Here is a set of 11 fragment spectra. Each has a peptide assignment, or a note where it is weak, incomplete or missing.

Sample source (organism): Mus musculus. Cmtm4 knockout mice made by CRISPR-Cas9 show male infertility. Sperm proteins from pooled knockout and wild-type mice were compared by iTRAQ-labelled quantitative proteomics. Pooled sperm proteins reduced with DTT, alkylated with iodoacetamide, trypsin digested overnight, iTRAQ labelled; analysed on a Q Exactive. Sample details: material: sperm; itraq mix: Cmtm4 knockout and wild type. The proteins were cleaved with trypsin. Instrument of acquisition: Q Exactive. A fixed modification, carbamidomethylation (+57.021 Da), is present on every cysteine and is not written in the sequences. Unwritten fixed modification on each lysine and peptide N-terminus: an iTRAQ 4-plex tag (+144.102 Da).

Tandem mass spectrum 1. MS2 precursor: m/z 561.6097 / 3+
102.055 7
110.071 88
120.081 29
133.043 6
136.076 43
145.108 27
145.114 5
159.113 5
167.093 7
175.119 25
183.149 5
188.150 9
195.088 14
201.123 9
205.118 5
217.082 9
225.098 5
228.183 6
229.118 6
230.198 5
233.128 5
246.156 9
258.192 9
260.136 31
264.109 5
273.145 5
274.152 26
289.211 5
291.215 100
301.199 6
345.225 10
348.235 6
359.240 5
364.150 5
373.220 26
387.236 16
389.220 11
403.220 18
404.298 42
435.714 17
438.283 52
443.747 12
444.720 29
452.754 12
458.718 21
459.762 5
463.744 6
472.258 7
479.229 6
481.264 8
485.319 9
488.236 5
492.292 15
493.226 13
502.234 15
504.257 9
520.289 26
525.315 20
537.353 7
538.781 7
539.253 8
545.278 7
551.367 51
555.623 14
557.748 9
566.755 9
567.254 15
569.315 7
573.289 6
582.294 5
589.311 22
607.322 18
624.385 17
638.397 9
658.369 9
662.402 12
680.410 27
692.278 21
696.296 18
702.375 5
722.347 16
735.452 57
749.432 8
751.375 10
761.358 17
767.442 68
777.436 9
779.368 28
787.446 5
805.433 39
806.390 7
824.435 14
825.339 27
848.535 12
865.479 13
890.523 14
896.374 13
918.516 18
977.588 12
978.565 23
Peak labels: [(291.215, "y1"), (438.283, "y2"), (537.353, "y3"), (624.385, "y4"), (787.446, "y5"), (567.254, "b4"), (696.296, "b5"), (825.339, "b6"), (896.374, "b7"), (102.055, "immonium E"), (120.081, "immonium F"), (136.076, "immonium Y"), (145.108, "intact tag")]
Best hit: SN[Deamidated]GYEEAYSVFK 0.90
PTMs: deamidation on N2
Species: Mus musculus
Measured neutral mass: 1681.807 Da
Residues the ladder does not order: S1-Y4

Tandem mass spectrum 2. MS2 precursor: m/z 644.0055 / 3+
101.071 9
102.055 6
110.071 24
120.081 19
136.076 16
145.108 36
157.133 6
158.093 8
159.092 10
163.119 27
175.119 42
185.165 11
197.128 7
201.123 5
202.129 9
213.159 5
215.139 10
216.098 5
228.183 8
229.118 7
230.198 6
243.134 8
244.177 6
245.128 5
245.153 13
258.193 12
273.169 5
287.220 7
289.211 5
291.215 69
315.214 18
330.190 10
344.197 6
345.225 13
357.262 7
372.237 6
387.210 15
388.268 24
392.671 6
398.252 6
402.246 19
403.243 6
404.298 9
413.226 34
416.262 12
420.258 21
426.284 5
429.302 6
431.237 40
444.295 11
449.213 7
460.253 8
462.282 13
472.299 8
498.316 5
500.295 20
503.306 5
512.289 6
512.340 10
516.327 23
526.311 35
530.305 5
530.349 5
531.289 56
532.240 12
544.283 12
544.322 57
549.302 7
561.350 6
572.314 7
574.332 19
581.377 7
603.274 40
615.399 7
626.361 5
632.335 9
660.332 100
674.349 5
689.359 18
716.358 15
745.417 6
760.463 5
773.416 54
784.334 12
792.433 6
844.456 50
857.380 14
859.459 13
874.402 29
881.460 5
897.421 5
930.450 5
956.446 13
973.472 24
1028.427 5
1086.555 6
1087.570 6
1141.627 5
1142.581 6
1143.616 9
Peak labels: [(291.215, "y1"), (420.258, "y2"), (549.302, "y3"), (874.402, "y6"), (973.472, "y7"), (1086.555, "y8"), (202.129, "b1"), (315.214, "b2"), (416.262, "b3"), (531.289, "b4"), (660.332, "b5"), (773.416, "b6"), (844.456, "b7"), (402.246, "y2-H2O"), (857.380, "y6-NH3"), (956.446, "y7-NH3"), (398.252, "b3-H2O"), (287.220, "a2"), (388.268, "a3"), (632.335, "a5"), (745.417, "a6"), (102.055, "immonium E"), (145.108, "intact tag")]
Best hit: GLTDELALVD[Dehydrated]NNEEK 0.85
PTMs: dehydration on D10
Species: Mus musculus
Measured neutral mass: 1928.995 Da
Residues the ladder does not order: D10-N12

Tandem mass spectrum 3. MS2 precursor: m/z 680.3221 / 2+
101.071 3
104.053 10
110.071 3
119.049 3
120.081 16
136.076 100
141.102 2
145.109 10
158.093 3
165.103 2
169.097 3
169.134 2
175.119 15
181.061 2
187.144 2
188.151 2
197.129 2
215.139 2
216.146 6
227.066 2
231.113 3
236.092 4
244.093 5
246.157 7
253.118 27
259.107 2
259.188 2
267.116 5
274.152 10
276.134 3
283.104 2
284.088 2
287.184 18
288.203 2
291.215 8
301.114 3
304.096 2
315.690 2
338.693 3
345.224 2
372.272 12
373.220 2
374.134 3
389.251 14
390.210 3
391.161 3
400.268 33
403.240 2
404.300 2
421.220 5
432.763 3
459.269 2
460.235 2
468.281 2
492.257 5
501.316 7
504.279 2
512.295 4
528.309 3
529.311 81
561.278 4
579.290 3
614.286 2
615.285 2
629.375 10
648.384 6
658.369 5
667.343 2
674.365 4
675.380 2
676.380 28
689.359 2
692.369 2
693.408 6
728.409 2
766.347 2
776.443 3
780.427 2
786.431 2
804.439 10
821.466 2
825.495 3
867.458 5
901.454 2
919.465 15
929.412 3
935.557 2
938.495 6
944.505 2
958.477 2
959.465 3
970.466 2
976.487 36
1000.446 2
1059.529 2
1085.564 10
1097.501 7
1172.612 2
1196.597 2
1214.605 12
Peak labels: [(253.118, "y2"), (216.146, "b1"), (287.184, "b2"), (400.268, "b3"), (529.311, "b4"), (676.380, "b5"), (804.439, "b6"), (919.465, "b7"), (976.487, "b8"), (658.369, "b5-H2O"), (786.431, "b6-H2O"), (901.454, "b7-H2O"), (958.477, "b8-H2O"), (959.465, "b8-NH3"), (188.151, "a1"), (259.188, "a2"), (372.272, "a3"), (501.316, "a4"), (648.384, "a5"), (776.443, "a6"), (244.093, "int. QD"), (276.134, "int. FQ"), (301.114, "int. QDG"), (304.096, "int. DGM"), (391.161, "int. FQD"), (101.071, "immonium Q"), (104.053, "immonium M"), (120.081, "immonium F"), (136.076, "immonium Y"), (145.109, "intact tag")]
Best hit: AALEFQDGMYA 0.99
PTMs: only the fixed ones
Measured neutral mass: 1358.630 Da
Residues the ladder does not order: Y10-A11

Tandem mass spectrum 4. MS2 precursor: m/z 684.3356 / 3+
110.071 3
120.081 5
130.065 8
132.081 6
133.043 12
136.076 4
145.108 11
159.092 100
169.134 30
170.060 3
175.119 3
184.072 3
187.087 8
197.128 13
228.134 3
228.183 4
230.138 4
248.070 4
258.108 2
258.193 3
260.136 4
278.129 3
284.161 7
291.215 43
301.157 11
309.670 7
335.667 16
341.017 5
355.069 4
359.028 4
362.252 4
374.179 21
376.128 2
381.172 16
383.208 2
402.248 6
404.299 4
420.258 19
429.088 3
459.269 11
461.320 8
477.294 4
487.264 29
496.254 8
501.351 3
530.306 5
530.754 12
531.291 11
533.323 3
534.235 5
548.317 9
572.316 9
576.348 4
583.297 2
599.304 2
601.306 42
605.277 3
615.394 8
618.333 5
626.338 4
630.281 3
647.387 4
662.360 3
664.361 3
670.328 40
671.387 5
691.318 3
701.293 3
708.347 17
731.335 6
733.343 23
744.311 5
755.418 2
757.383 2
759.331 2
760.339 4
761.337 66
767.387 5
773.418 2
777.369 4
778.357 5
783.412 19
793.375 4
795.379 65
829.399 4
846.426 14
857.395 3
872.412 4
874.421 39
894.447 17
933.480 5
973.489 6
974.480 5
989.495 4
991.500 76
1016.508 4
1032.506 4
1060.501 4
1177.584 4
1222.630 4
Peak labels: [(291.215, "y1"), (420.258, "y2"), (548.317, "y3"), (708.347, "y4"), (795.379, "y5"), (894.447, "y6"), (991.500, "y7"), (496.254, "y7^2"), (1177.584, "y8"), (260.136, "b1"), (374.179, "b2"), (487.264, "b3"), (601.306, "b4"), (761.337, "b5"), (874.421, "b6"), (1060.501, "b7"), (402.248, "y2-H2O"), (530.306, "y3-H2O"), (531.291, "y3-NH3"), (691.318, "y4-NH3"), (777.369, "y5-H2O"), (778.357, "y5-NH3"), (973.489, "y7-H2O"), (974.480, "y7-NH3"), (583.297, "b4-H2O"), (744.311, "b5-NH3"), (857.395, "b6-NH3"), (459.269, "a3"), (733.343, "a5"), (846.426, "a6"), (1032.506, "a7"), (169.134, "int. PV-CO"), (197.128, "int. PV"), (228.134, "int. NI"), (248.070, "int. SC"), (258.108, "int. QE"), (284.161, "int. PVS"), (376.128, "int. SCQ"), (383.208, "int. WPV"), (701.293, "int. PVSCQE"), (133.043, "immonium C(cam)"), (159.092, "immonium W"), (145.108, "intact tag")]
Best hit: N[Deamidated]NINCLWPVSCQEK 0.65; NN[Deamidated]INCLWPVSCQEK 0.30
The fragments leave the site open.
Species: Mus musculus
Measured neutral mass: 2049.985 Da

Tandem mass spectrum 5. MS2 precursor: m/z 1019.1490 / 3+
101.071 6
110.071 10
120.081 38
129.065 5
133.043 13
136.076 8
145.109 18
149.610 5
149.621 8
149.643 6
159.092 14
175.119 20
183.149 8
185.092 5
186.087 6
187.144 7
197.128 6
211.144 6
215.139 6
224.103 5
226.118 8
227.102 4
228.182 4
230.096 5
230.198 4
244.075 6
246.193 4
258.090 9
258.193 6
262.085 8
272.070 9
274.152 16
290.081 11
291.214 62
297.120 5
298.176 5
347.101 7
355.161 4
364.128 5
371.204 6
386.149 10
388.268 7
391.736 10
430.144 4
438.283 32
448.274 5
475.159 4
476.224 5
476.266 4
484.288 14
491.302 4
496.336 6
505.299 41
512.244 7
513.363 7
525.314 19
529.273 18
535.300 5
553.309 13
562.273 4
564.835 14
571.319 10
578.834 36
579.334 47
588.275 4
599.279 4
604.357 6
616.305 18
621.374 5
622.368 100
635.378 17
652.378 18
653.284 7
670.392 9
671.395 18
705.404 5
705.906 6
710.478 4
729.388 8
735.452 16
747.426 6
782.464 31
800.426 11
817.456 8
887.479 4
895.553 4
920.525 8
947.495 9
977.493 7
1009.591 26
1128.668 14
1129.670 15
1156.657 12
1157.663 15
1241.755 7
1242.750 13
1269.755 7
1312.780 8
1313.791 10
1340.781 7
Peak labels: [(175.119, "y1"), (529.273, "y4"), (616.305, "y5"), (729.388, "y6"), (800.426, "y7"), (947.495, "y8"), (274.152, "b1"), (371.204, "b2"), (484.288, "b3"), (571.319, "b4"), (670.392, "b5"), (817.456, "b6"), (977.493, "b7"), (512.244, "y4-NH3"), (599.279, "y5-NH3"), (553.309, "b4-H2O"), (652.378, "b5-H2O"), (298.176, "int. PIS"), (355.161, "int. PQE"), (386.149, "int. PCQ"), (101.071, "immonium Q"), (120.081, "immonium F"), (133.043, "immonium C(cam)"), (159.092, "immonium W"), (145.109, "intact tag"), (671.395, "b5 iso1")]
Best hit: EPISVFCPCQINDSEWFALSPQER with an M+2 precursor 0.95
PTMs: only the fixed ones
Species: Mus musculus
Measured neutral mass: 3054.425 Da (M+2 peak)
Residues the ladder does not order: P8-W16, P21-E23

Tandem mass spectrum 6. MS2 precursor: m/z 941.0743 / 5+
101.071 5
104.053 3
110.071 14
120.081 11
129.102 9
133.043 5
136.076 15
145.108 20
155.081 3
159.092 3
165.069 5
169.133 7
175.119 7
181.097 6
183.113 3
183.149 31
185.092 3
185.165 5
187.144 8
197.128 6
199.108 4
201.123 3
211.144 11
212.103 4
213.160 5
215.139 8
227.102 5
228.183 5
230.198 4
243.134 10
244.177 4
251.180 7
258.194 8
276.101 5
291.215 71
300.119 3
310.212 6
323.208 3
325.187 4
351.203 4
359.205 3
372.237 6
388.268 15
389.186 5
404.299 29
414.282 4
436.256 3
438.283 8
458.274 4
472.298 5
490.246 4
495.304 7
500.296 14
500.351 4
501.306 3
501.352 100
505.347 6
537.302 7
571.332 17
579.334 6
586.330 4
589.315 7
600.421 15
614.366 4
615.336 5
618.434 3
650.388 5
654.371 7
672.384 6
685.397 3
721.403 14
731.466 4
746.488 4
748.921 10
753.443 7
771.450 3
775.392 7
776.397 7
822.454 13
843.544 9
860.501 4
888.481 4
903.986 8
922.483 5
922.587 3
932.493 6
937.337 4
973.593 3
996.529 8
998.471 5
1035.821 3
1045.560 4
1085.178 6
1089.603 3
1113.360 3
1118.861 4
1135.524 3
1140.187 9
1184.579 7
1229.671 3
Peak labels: [(291.215, "y1"), (404.299, "y2"), (501.352, "y3"), (251.180, "y3^2"), (600.421, "y4"), (731.466, "y5"), (860.501, "y6"), (973.593, "y7"), (258.194, "b1"), (372.237, "b2"), (500.296, "b3"), (571.332, "b4"), (672.384, "b5"), (771.450, "b6"), (1229.671, "b10"), (615.336, "b10^2"), (748.921, "b13^2"), (822.454, "b14^2"), (903.986, "b15^2"), (932.493, "b16^2"), (996.529, "b17^2"), (1184.579, "b20^2"), (654.371, "b5-H2O"), (753.443, "b6-H2O"), (230.198, "a1"), (472.298, "a3"), (155.081, "int. PG"), (169.133, "int. VP-CO"), (183.113, "int. TV-H2O"), (183.149, "int. PI-CO"), (185.165, "int. IV-CO"), (197.128, "int. VP"), (201.123, "int. TV"), (211.144, "int. PI"), (213.160, "int. IV"), (215.139, "int. EI-CO"), (243.134, "int. EI"), (310.212, "int. PIV"), (101.071, "immonium Q"), (104.053, "immonium M"), (110.071, "immonium H"), (120.081, "immonium F"), (133.043, "immonium C(cam)"), (136.076, "immonium Y"), (145.108, "intact tag")]
Best hit: LNQATVTSNRPGLFYGQCSEICGSNHSFM[Oxidation]PIVLEMVPLK with an M+2 precursor 0.75; LNQATVTSNRPGLFYGQCSEICGSNHSFMP[Oxidation]IVLEMVPLK with an M+2 precursor 0.15; LNQATVTSNRPGLFYGQCSEICGSN[Deamidated]HSFM[Oxidation]PIVLEMVPLK with an M+1 precursor 0.05
Measured neutral mass: 4700.335 Da (M+2 peak)

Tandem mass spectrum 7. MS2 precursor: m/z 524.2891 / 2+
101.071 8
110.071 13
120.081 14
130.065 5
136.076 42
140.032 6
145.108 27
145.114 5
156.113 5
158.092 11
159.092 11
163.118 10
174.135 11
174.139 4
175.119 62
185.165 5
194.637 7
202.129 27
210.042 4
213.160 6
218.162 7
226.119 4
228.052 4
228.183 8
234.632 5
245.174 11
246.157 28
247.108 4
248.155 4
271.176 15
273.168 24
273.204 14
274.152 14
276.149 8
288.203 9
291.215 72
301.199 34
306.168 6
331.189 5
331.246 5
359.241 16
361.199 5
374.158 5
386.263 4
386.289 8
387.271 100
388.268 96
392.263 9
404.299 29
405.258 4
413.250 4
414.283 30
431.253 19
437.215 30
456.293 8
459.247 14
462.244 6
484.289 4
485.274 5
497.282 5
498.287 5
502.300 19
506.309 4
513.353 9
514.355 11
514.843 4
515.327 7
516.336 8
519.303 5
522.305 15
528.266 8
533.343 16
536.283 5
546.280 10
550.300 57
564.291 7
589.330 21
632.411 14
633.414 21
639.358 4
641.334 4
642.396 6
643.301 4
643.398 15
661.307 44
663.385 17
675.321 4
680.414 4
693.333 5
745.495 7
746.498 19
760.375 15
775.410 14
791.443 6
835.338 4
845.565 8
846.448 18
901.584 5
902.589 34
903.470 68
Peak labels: [(175.119, "y1"), (288.203, "y2"), (387.271, "y3"), (502.300, "y4"), (589.330, "y5"), (775.410, "y6"), (846.448, "y7"), (202.129, "b1"), (273.168, "b2"), (459.247, "b3"), (546.280, "b4"), (661.307, "b5"), (760.375, "b6"), (158.092, "y1-NH3"), (271.176, "y2-NH3"), (484.289, "y4-H2O"), (485.274, "y4-NH3"), (528.266, "b4-H2O"), (643.301, "b5-H2O"), (174.135, "a1"), (245.174, "a2"), (431.253, "a3"), (159.092, "immonium W"), (145.108, "intact tag")]
Best hit: GAWSN[Deamidated]VLR 0.99
PTMs: deamidation on N5
Measured neutral mass: 1046.564 Da
Residues the ladder does not order: none

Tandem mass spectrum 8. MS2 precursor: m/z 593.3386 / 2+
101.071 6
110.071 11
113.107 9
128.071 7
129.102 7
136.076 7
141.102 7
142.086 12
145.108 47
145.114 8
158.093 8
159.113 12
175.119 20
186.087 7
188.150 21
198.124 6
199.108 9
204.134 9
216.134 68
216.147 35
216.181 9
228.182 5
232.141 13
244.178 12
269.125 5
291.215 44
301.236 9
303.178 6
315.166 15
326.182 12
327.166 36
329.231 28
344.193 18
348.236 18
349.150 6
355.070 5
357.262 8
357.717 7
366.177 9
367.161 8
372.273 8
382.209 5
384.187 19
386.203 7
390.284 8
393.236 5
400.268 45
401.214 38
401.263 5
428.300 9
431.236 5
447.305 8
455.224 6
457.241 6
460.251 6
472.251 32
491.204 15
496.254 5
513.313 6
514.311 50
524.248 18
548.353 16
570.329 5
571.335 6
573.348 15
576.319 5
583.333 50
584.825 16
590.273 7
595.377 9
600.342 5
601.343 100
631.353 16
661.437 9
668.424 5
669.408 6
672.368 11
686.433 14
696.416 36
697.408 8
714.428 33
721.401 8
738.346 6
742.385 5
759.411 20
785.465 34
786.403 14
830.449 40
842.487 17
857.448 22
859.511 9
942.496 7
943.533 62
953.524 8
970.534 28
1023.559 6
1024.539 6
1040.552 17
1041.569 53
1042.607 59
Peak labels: [(291.215, "y1"), (390.284, "y2"), (548.353, "y4"), (661.437, "y5"), (232.141, "b1"), (524.248, "b3"), (372.273, "y2-H2O"), (496.254, "a3"), (136.076, "immonium Y"), (145.108, "intact tag")]
Best hit: SYEIGTVK with an M+1 precursor 0.50
Measured neutral mass: 1184.663 Da (M+1 peak)

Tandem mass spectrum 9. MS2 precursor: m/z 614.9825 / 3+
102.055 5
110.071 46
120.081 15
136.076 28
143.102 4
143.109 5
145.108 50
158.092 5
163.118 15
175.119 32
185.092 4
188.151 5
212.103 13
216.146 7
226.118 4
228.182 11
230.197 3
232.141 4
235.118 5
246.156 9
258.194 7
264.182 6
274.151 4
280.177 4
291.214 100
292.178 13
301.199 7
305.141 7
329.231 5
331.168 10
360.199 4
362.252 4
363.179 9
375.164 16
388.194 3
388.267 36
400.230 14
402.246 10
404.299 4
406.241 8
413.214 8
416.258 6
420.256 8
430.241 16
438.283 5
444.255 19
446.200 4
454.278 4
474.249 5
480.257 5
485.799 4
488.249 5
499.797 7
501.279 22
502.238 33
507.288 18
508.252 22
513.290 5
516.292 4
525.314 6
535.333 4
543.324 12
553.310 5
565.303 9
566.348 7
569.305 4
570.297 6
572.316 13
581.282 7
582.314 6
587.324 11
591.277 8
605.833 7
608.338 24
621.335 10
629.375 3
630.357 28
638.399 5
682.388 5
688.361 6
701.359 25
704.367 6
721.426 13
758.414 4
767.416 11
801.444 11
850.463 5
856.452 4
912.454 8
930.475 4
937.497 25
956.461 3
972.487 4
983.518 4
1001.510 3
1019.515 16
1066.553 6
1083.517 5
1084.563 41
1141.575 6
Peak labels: [(175.119, "y1"), (246.156, "y2"), (430.241, "y4"), (543.324, "y5"), (630.357, "y6"), (767.416, "y7"), (930.475, "y8"), (1141.575, "y10"), (216.146, "b1"), (329.231, "b2"), (444.255, "b3"), (501.279, "b4"), (572.316, "b5"), (701.359, "b6"), (912.454, "b8"), (158.092, "y1-NH3"), (413.214, "y4-NH3"), (525.314, "y5-H2O"), (188.151, "a1"), (416.258, "a3"), (375.164, "int. PNY"), (102.055, "immonium E"), (110.071, "immonium H"), (136.076, "immonium Y"), (145.108, "intact tag")]
Best hit: ALN[Deamidated]GAEPNYHSLPSAR with an M+1 precursor 0.90
PTMs: deamidation on N3
Species: Mus musculus
Measured neutral mass: 1841.926 Da (M+1 peak)
Residues the ladder does not order: P7-N8, P13-S14

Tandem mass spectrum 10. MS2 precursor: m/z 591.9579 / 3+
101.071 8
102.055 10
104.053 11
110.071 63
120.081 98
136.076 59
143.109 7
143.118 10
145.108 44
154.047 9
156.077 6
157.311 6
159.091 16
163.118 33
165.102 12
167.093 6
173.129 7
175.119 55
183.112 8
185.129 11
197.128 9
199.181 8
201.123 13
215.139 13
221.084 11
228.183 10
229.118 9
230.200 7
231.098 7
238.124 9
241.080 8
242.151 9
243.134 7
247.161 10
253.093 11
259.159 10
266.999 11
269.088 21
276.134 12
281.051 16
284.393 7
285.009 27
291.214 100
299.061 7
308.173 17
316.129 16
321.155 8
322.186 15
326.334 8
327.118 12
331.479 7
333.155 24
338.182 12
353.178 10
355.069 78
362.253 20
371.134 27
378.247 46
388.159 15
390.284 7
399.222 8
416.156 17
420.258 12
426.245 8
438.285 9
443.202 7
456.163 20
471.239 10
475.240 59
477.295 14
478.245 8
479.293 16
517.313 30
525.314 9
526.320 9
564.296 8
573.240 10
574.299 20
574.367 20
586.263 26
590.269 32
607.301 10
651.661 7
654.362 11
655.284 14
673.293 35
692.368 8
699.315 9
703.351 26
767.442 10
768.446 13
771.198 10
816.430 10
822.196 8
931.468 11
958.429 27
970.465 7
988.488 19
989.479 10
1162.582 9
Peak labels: [(175.119, "y1"), (338.182, "y2"), (475.240, "y3"), (238.124, "y3^2"), (590.269, "y4"), (703.351, "y5"), (816.430, "y6"), (931.468, "y7"), (988.488, "y8"), (308.173, "b1"), (471.239, "b2"), (586.263, "b3"), (673.293, "b4"), (958.429, "b7"), (321.155, "y2-NH3"), (573.240, "y4-NH3"), (970.465, "y8-H2O"), (655.284, "b4-H2O"), (399.222, "int. IGDI"), (416.156, "int. DHY"), (110.071, "immonium H"), (136.076, "immonium Y"), (145.108, "intact tag")]
Best hit: YYN[Deamidated]SIGDIIDHYR 0.99
PTMs: deamidation on N3
Species: Mus musculus
Measured neutral mass: 1772.852 Da
Residues the ladder does not order: none

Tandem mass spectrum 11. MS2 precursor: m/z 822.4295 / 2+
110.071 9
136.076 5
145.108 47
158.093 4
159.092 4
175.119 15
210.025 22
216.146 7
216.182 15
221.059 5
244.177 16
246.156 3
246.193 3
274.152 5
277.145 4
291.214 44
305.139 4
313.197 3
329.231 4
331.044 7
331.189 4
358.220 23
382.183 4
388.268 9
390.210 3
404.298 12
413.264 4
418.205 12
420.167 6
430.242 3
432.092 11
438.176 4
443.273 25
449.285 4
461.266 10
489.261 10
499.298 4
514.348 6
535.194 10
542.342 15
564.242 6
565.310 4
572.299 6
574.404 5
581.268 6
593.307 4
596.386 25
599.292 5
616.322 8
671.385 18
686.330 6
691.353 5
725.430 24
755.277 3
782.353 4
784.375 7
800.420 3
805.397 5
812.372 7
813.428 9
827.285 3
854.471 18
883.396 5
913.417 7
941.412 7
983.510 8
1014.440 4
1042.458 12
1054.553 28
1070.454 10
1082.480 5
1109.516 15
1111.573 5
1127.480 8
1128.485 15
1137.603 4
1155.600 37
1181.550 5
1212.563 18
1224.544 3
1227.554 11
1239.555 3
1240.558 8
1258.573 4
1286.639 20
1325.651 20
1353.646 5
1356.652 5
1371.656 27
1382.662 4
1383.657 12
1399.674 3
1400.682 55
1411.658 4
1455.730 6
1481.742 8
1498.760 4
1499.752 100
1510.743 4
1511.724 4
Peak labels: [(291.214, "y1"), (404.298, "y2"), (574.404, "y4"), (854.471, "y6"), (983.510, "y7"), (1054.553, "y8"), (1155.600, "y9"), (1286.639, "y10"), (1400.682, "y11"), (244.177, "b1"), (358.220, "b2"), (489.261, "b3"), (941.412, "b7"), (1070.454, "b8"), (1127.480, "b9"), (1240.558, "b10"), (1353.646, "b11"), (1382.662, "y11-H2O"), (1383.657, "y11-NH3"), (572.299, "b4-H2O"), (216.182, "a1"), (461.266, "a3"), (913.417, "a7"), (1042.458, "a8"), (1212.563, "a10"), (1325.651, "a11"), (813.428, "precursor-H2O^2"), (145.108, "intact tag")]
Best hit: VNMTAEEEGLLK with a sodium ion in place of a proton (+21.982 Da) (unlocalised) 0.90
Species: Mus musculus
Measured neutral mass: 1642.844 Da